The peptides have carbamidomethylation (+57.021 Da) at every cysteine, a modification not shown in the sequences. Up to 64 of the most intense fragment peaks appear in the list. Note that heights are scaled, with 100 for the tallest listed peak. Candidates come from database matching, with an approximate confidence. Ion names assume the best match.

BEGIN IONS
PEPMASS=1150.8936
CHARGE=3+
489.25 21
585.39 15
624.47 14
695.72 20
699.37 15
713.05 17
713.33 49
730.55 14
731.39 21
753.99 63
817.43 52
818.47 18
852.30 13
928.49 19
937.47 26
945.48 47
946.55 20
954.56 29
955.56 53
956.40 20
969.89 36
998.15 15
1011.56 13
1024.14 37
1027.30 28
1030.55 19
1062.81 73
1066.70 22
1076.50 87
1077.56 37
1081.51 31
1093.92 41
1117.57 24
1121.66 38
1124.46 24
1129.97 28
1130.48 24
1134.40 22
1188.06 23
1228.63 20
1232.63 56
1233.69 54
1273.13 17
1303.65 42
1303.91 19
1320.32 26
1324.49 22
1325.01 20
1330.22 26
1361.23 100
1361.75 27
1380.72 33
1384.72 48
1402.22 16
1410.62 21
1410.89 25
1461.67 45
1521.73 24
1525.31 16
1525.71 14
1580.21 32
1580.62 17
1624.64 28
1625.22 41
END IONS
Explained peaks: {"1076.50": "y10+", "1232.63": "y12+", "1233.69": "y12+ isotope", "817.43": "y8+", "713.33": "b6-H2O+ or y7-NH3+", "945.48": "y9+", "1303.65": "y23++", "1093.92": "y20++", "1077.56": "y10+ isotope", "1624.64": "b28++", "1521.73": "b12+", "1188.06": "b20++", "1410.62": "y25++", "731.39": "b6+", "489.25": "y5+", "946.55": "y9+ isotope", "928.49": "y9-NH3+", "818.47": "y8+ isotope", "730.55": "y7+"}
Likeliest peptide: [+43.0058]-MDIQTVDQQYQQLQQEAQGVMQSLQTLAGK (prob. 0.35)

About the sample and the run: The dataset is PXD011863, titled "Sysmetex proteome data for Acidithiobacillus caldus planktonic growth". Source organism: Acidithiobacillus caldus. Sample conditions: material: planktonic cells. Digestion enzyme: trypsin. What were the spectra measured on? LTQ Orbitrap Elite. MS2 resolution: low (0.5 m/z tolerance).